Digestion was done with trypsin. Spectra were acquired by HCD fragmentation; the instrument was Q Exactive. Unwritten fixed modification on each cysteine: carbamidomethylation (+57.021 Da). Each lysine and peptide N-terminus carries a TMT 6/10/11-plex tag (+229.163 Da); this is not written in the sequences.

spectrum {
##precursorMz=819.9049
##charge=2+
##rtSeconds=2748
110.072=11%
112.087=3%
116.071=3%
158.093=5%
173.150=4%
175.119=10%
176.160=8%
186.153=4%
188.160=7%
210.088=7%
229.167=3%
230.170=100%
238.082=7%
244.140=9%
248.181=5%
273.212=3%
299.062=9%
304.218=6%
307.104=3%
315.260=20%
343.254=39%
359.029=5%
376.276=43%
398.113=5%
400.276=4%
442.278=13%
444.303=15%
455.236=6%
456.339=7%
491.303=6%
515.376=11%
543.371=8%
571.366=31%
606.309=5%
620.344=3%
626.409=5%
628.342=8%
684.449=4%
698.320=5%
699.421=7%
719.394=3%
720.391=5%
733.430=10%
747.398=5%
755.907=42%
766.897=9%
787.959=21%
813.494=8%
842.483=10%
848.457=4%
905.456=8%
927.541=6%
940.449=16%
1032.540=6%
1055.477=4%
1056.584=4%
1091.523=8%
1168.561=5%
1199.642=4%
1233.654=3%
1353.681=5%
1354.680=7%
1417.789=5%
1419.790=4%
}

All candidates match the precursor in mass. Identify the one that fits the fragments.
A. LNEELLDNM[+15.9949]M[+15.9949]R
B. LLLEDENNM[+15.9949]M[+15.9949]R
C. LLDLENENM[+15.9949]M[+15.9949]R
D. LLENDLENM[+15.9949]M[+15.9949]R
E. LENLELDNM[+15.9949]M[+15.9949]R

Candidate C.

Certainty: very high
What each peak is:
- 112.09: imm R-NH3
- 158.09: y1-NH3
- 175.12: y1
- 230.17: tag ion
- 315.26: a1
- 343.25: b1
- 456.34: b2
- 543.37: a3
- 571.37: b3
- 684.45: b4
- 813.49: b5
- 927.54: b6
- 1056.58: b7